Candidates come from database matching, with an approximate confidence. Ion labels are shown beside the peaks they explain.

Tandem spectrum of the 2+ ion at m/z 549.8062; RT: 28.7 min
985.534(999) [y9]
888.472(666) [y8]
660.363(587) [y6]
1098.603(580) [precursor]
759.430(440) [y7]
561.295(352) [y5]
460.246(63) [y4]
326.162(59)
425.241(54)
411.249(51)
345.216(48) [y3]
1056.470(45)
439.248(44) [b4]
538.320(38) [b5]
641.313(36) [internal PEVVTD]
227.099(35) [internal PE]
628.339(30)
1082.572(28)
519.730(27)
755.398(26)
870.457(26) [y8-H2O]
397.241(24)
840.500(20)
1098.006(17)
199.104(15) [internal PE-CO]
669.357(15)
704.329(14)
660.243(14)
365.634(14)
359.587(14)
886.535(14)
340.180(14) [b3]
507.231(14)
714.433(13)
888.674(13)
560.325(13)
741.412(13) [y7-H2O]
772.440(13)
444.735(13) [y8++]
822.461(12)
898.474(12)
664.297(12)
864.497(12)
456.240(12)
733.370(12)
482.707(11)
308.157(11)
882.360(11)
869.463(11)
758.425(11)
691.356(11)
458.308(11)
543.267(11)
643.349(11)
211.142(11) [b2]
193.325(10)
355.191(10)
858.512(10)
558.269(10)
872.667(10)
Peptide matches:
- LPEVVTDLGR (0.99)
Monoisotopic mass: 1097.6081 Da | Error: -9.3 ppm | Bond coverage: 7 of 9 | Source protein: Cystathionine beta-synthase (PDIGIT_LOCUS10559, A0A9W4XXB6) | Position in protein: 446-455 | Observed mass: 1097.598 Da | Stretches of unproven order: L8-R10

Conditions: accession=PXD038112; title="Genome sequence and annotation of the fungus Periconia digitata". Origin (species): Periconia digitata. Conditions of this sample: strain: Y3 (CNCM I-4278); material: mycelium. For digestion, trypsin was used. Spectra from timsTOF Pro.